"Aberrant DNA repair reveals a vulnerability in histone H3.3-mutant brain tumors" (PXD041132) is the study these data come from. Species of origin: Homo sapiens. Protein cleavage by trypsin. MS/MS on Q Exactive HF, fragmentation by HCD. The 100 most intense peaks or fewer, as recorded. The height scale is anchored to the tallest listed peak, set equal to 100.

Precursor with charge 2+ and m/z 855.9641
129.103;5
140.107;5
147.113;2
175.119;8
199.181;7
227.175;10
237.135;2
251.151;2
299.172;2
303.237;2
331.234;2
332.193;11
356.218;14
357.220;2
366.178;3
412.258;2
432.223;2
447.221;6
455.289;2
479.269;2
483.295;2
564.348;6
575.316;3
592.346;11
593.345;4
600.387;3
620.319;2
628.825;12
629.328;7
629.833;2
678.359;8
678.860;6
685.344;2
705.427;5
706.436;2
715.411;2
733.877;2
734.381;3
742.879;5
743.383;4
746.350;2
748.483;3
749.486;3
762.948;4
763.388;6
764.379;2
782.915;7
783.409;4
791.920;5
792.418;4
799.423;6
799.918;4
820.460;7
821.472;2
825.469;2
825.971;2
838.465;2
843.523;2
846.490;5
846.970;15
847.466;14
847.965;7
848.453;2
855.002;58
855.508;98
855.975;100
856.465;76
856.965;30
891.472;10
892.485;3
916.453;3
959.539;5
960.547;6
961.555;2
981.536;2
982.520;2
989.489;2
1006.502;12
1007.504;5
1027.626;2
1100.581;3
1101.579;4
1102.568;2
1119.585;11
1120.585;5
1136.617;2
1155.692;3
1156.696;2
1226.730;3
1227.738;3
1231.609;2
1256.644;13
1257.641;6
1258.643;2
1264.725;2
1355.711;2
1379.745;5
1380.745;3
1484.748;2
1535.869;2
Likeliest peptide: ILEVHIDKGMKDGQK
Match probability: 99%
PTMs: none; Molecular formula: C74H127N21O23S; Calculated mass: 1709.9134 Da; Mass error: +0.1 ppm; Matched intensity: 32%; Protein match: DnaJ homolog subfamily A member 1 (DNAJA1, P31689); Residues: 207-221; Species: Homo sapiens; Order taken from the database: K8-M10, G13-Q14
Fragment matches: 356.218 -> b(3); 1256.644 -> y(11); 1006.502 -> y(9); 628.825 -> y(11)++; 592.346 -> b(5); 1119.585 -> y(10); 332.193 -> y(3); 227.175 -> b(2); 891.472 -> y(8); 678.359 -> y(12)++; 629.328 -> y(11)++ 13C; 199.181 -> a(2); 782.915 -> b(14)++; 820.460 -> b(7); 447.221 -> y(4); 1257.641 -> y(11) 13C; 678.860 -> y(12)++ 13C; 799.423 -> y(14)++; 564.348 -> a(5); 705.427 -> b(6); 1120.585 -> y(10) 13C; 742.879 -> y(13)++; 1379.745 -> b(12); 129.103 -> y(1)-H2O; 1007.504 -> y(9) 13C; 1101.579 -> y(10)-H2O; 799.918 -> y(14)++ 13C; 593.345 -> b(5) 13C; 743.383 -> y(13)++ 13C; 366.178 -> int(EVH); 1380.745 -> b(12) 13C; 734.381 -> y(13)-H2O++ 13C; 575.316 -> y(5); 1355.711 -> y(12); 1136.617 -> b(10); 733.877 -> y(13)-H2O++; 1484.748 -> y(13); 706.436 -> b(6) 13C; 251.151 -> int(HI); 237.135 -> int(VH); 147.113 -> y(1); 455.289 -> b(4); 629.833 -> y(11)++ 13C2; 746.350 -> y(7)-NH3; 1258.643 -> y(11) 13C2; 357.220 -> b(3) 13C